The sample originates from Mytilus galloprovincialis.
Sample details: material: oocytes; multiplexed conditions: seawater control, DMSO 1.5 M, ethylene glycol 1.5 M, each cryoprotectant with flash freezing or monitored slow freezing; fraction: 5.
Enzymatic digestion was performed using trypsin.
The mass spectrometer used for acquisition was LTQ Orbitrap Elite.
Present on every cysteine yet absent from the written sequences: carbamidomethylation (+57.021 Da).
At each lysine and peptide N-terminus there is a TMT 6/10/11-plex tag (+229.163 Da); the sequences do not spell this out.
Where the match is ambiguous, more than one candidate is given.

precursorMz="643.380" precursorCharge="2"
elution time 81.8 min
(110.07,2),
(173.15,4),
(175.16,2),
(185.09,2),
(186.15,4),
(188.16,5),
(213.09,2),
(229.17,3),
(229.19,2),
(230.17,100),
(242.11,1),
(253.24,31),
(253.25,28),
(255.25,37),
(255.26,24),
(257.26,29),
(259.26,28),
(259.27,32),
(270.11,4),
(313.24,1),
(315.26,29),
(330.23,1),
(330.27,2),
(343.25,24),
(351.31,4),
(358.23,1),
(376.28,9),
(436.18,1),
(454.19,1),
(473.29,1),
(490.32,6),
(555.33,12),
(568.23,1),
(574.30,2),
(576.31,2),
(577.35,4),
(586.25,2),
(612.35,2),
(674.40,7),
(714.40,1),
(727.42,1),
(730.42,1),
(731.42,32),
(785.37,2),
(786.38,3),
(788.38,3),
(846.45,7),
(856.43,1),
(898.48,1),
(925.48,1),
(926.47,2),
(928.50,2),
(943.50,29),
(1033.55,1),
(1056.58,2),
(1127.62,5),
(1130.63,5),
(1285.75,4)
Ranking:
1. LPDGPSNK (confidence 99%)
Chemical formula: C51[13C]8H98N12[15N]2O17; Calculated mass: 1284.7443 Da; Share of listed intensity explained: 50%
Peak labels: 376.28 -> y1+, 490.32 -> y2+, 577.35 -> y3+, 674.40 -> y4+, 731.42 -> y5+, 846.45 -> y6+, 943.50 -> y7+, 343.25 -> b1+, 555.33 -> b3+, 612.35 -> b4+, 473.29 -> y2-NH3+, 714.40 -> y5-NH3+, 926.47 -> y7-NH3+, 315.26 -> a1+, 1285.75 -> p+, 242.11 -> int. GPS, 270.11 -> int. PDG, 454.19 -> int. PDGPS, 568.23 -> int. PDGPSN, 230.17 -> intact tag